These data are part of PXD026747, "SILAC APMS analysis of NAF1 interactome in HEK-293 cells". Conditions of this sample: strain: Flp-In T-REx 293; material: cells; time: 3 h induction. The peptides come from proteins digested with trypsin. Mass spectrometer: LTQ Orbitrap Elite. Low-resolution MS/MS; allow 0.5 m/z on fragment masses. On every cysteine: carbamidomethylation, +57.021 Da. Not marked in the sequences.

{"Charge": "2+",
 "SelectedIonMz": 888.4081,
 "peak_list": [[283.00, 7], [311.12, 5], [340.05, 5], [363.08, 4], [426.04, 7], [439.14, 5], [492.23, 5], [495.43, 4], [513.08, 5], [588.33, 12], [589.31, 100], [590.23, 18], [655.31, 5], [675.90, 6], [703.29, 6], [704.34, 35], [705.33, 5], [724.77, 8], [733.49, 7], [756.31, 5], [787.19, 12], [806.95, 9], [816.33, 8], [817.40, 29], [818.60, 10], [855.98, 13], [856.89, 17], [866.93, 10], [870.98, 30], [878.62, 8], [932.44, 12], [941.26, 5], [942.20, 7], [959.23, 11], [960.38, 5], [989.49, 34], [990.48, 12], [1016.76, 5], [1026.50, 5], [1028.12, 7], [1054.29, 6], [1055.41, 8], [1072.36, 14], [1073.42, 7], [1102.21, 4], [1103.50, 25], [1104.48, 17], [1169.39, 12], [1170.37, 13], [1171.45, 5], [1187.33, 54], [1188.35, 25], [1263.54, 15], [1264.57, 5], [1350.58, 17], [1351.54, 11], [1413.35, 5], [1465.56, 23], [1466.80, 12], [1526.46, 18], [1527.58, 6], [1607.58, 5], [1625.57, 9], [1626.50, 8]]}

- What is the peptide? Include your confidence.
    YFDSCNGDLDPEIVK[Label:2H(4)]: almost certain

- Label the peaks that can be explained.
  589.31 -> y5+, 1187.33 -> b10+, 704.34 -> y6+, 989.49 -> y9+, 817.40 -> y7+, 1188.35 -> b10+ M+1, 1103.50 -> y10+, 1465.56 -> y13+, 1526.46 -> b13+, 590.23 -> y5+ M+1, 1104.48 -> y10+ M+1, 1350.58 -> y12+, 1263.54 -> y11+, 1072.36 -> b9+, 1170.37 -> b10-NH3+, 1169.39 -> b10-H2O+, 932.44 -> y8+, 990.48 -> y9+ M+1, 787.19 -> b6+, 1351.54 -> y12+ M+1, 959.23 -> b8+, 806.95 -> y14++, 1625.57 -> b14+, 1626.50 -> b14+ M+1, 1073.42 -> b9+ M+1, 733.49 -> y13++, 283.00 -> a2+, 942.20 -> b8-NH3+, 426.04 -> b3+, 675.90 -> y12++, 1527.58 -> b13+ M+1, 1054.29 -> b9-H2O+, 705.33 -> y6+ M+1, 311.12 -> b2+, 941.26 -> b8-H2O+, 960.38 -> b8+ M+1, 513.08 -> b4+, 1264.57 -> y11+ M+1, 1607.58 -> b14-H2O+, 1413.35 -> b12+, 1171.45 -> b10-NH3+ M+1, 492.23 -> y4+, 363.08 -> y3+, 495.43 -> y9++

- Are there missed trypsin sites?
  No.

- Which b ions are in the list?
  b2, b3, b4, b6, b8, b9, b10, b12, b13 and b14.

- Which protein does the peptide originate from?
  Cyclin-dependent kinase 5 (CDK5, Q00535), residues 90 to 104.

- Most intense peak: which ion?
  The peak at m/z 589.31 comes from y5+, that is, the last 5 residues (PEIVK), charge 1+.